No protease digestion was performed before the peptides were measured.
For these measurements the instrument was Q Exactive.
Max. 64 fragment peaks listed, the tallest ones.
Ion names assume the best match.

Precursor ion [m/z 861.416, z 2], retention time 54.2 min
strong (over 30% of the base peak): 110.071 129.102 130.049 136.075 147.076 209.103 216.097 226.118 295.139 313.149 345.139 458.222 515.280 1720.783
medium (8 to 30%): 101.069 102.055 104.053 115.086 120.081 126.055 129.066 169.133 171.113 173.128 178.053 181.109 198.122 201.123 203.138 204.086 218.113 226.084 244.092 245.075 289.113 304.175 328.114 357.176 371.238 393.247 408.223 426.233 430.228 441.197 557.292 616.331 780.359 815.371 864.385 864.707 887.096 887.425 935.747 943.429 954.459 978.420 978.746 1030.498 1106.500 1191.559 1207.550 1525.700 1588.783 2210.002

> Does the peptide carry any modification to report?
No modification to report.

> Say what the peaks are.
203.138 y2 +LA
515.280 y5 +PQS
616.331 y6 +T
216.097 b2 +TN
345.139 b3 +E
458.222 b4 +I
557.292 b5 +V
815.371 b7 +EE
943.429 b8 +Q
1106.500 b9 +Y
1207.550 b10 +T
328.114 b3-NH3
441.197 b4-NH3
430.228 a4
295.139 int. PQS-H2O
313.149 int. PQS
357.176 int. NEI
426.233 int. PQSL
101.069 immonium Q
102.055 immonium E
136.075 immonium Y

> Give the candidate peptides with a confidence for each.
{"TNEIVEEQYTPQSLA": "99%"}

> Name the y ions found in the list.
y2, y5 and y6.